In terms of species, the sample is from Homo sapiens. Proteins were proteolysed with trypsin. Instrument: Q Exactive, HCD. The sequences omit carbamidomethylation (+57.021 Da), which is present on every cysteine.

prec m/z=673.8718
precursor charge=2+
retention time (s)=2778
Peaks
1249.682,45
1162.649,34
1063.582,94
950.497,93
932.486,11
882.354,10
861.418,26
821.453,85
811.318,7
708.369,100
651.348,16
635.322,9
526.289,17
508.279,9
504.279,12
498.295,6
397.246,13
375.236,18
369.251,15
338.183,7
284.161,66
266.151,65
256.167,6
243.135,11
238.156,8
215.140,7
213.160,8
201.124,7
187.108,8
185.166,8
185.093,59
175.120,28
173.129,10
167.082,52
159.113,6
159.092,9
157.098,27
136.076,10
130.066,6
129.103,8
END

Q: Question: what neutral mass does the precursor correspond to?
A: From (m/z − 1.00728) × 2 we get 1345.729 Da.

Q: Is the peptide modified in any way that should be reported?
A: No reportable modification.

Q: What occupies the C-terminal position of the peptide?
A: Arginine (R).

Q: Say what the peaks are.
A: 175.120 (y1 +R) | 375.236 (y3 +TV) | 504.279 (y4 +E) | 651.348 (y5 +F) | 708.369 (y6 +G) | 821.453 (y7 +L) | 950.497 (y8 +E) | 1063.582 (y9 +L) | 1162.649 (y10 +V) | 1249.682 (y11 +S) | 185.093 (b2 +PS) | 284.161 (b3 +V) | 397.246 (b4 +L) | 526.289 (b5 +E) | 932.486 (y8-H2O) | 167.082 (b2-H2O) | 266.151 (b3-H2O) | 508.279 (b5-H2O) | 157.098 (a2) | 256.167 (a3) | 369.251 (a4) | 498.295 (a5) | 159.113 (internal SV-CO) | 173.129 (internal TV-CO) | 185.166 (internal VL-CO) | 187.108 (internal SV) | 201.124 (internal TV) | 213.160 (internal VL) | 215.140 (internal LE-CO) | 243.135 (internal LE)

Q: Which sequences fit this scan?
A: PSVLELGFETVR
Reliability: firm, 99%

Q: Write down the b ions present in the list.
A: b2, b3, b4 and b5.

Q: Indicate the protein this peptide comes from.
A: Beta-crystallin A4 (CRYBA4, P53673), residues 34 to 45.